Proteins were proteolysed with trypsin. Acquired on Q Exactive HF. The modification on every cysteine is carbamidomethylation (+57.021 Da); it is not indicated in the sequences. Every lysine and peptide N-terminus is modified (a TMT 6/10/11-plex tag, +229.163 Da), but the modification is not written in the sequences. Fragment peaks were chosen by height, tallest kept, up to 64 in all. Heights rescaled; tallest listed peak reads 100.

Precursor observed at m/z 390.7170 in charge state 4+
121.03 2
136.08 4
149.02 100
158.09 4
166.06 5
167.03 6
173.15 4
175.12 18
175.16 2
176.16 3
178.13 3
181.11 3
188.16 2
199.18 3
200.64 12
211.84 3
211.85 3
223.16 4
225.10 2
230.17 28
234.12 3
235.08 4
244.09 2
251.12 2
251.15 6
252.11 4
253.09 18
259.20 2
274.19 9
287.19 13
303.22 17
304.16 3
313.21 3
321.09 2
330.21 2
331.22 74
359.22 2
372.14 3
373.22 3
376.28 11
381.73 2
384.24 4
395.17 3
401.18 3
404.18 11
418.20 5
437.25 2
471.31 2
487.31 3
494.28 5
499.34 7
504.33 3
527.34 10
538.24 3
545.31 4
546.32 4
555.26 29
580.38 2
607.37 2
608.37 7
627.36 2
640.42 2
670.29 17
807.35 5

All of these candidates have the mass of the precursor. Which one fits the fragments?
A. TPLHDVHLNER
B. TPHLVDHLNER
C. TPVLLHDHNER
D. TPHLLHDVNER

C, which is TPVLLHDHNER. Matches among the b and y ions: 4 for A, 4 for B, 10 for C and 4 for D.

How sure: almost certain, 99%
Assignments: y1 (175.12), y2 (304.16), y3 (418.20), y4 (555.26), y5 (670.29), y6 (807.35), y6^2 (404.18), b1 (331.22), b3 (527.34), b4 (640.42), y1-17 (158.09), y3-17 (401.18), y4-17 (538.24), y6-18^2 (395.17), a1 (303.22), a3 (499.34), intact tag (230.17)